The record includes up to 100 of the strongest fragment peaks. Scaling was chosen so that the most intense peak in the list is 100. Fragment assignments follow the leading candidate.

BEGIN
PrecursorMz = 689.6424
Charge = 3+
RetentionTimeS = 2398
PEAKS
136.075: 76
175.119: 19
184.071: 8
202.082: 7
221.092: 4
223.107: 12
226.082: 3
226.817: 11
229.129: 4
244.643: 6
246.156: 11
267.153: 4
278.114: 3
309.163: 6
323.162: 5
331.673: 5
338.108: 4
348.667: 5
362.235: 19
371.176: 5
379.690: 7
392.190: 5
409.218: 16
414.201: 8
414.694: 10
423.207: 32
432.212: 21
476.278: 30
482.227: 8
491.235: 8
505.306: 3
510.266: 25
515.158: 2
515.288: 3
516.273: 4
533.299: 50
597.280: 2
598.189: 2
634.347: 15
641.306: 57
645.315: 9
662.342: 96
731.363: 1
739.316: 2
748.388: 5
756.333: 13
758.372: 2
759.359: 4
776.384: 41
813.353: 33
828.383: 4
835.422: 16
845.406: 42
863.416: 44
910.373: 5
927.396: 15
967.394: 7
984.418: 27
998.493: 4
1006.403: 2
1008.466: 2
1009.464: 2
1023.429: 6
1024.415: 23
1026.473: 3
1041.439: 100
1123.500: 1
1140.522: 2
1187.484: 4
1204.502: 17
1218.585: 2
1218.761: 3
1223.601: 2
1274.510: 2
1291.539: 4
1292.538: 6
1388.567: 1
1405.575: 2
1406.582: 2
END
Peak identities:
m/z 136.075: immonium Y
m/z 175.119: y(1)
m/z 184.071: NS-18 internal
m/z 202.082: NS internal
m/z 221.092: YG internal
m/z 229.129: y(2)-17
m/z 246.156: y(2)
m/z 278.114: YGG internal
m/z 362.235: b(1)
m/z 392.190: y(3)-17
m/z 409.218: y(3)
m/z 476.278: b(2)
m/z 505.306: a(3)
m/z 510.266: y(4)
m/z 515.288: b(3)-18
m/z 516.273: b(3)-17
m/z 533.299: b(3)
m/z 634.347: a(4)
m/z 641.306: y(5)
m/z 645.315: b(4)-17
m/z 662.342: b(4)
m/z 748.388: a(5)
m/z 756.333: y(6)
m/z 758.372: b(5)-18
m/z 759.359: b(5)-17
m/z 776.384: b(5)
m/z 813.353: y(7)
m/z 835.422: a(6)
m/z 845.406: b(6)-18
m/z 863.416: b(6)
m/z 910.373: y(8)-17
m/z 927.396: y(8)
m/z 967.394: y(9)-17
m/z 984.418: y(9)
m/z 1008.466: b(7)-18
m/z 1009.464: b(7)-18 M+1
m/z 1023.429: y(10)-18
m/z 1024.415: y(10)-17
m/z 1026.473: b(7)
m/z 1041.439: y(10)
m/z 1123.500: b(9)-17
m/z 1140.522: b(9)
m/z 1187.484: y(11)-17
m/z 1204.502: y(11)
m/z 1274.510: y(12)-17
m/z 1291.539: y(12)
m/z 1292.538: y(12) M+1
m/z 1405.575: y(13)
m/z 1406.582: y(13) M+1
Shortlist:
* (+304.21)-GNGENSYGGNGDMTYAR (near certain, 99%)
Chemical formula: C78[13C]7H128N24[15N]2O32S; Mass error: -1.5 ppm; Matched intensity: 83%; Backbone bonds with an ion: 16 of 16; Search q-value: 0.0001; Precursor neutral mass: 2065.905 Da

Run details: The peptides result from digestion with trypsin. These spectra were measured on Orbitrap Fusion Lumos.